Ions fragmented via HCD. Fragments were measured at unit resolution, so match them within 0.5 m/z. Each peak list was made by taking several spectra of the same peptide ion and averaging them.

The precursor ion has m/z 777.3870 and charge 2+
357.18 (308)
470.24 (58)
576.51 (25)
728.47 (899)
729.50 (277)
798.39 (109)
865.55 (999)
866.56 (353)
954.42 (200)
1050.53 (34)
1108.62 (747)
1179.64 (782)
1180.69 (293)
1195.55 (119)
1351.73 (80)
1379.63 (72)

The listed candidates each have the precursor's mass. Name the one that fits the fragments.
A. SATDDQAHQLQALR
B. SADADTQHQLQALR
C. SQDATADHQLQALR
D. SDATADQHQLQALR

D

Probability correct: 99%
Peak labels:
865.55 y7
728.47 y6
1179.64 y10
1108.62 y9
866.56 y7 M+1
357.18 b4-H2O
1180.69 y10 M+1
729.50 y6 M+1
954.42 b9
1195.55 b11
798.39 a8
1351.73 y12
1379.63 b13
470.24 y4-NH3
1050.53 b10-NH3